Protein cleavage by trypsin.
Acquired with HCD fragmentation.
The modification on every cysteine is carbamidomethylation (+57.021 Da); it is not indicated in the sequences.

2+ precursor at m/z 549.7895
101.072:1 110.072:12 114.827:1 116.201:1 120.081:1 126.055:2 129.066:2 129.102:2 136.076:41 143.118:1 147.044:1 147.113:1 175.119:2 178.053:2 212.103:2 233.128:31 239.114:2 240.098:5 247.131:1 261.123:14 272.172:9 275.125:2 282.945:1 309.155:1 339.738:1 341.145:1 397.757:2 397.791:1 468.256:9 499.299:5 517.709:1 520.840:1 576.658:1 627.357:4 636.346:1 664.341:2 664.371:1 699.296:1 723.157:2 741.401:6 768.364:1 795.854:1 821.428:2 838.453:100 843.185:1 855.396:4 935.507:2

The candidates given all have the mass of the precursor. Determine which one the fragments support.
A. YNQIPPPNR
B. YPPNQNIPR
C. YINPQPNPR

Answer: B
The matched b and y ions number 3 for A, 9 for B and 4 for C.

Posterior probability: 99%
Identified fragments: 838.453 y7 | 136.076 Y immonium | 233.128 a2 | 261.123 b2 | 272.172 y2 | 468.256 y8++ | 741.401 y6 | 499.299 y4 | 627.357 y5 | 175.119 y1 | 821.428 y7-NH3 | 664.341 int PPNQNI | 935.507 y8 | 212.103 int PN | 309.155 int PPN | 101.072 Q immonium